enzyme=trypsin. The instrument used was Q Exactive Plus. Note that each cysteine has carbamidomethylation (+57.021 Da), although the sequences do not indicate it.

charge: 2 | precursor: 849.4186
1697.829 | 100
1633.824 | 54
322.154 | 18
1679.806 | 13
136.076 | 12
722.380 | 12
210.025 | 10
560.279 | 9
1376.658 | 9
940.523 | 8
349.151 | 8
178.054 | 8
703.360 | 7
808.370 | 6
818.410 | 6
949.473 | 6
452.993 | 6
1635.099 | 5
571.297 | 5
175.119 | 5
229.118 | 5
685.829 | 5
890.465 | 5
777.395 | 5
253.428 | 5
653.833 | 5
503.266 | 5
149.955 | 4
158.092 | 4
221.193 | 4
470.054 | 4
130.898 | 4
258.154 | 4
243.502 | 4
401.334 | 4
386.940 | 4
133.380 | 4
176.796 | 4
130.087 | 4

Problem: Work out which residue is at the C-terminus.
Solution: Arginine [R].

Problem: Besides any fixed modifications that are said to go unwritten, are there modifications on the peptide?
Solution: Yes, it carries oxidation on M13.

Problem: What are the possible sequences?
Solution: DLVNDHNIIQVDM(+15.99)R
Estimated confidence: 99%
Next best: n/a

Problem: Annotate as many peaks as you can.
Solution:
m/z 175.119: y(1)+
m/z 322.154: y(2)+
m/z 777.395: y(6)+
m/z 890.465: y(7)+
m/z 571.297: y(9)++
m/z 685.829: y(11)++
m/z 229.118: b(2)+
m/z 808.370: b(7)+
m/z 1376.658: b(12)+
m/z 158.092: y(1)-NH3+
m/z 258.154: y(2)-CH4SO+
m/z 940.523: y(8)-CH4SO+
m/z 653.833: y(11)-CH4SO++
m/z 1697.829: parent+

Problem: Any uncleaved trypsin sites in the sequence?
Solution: None were missed.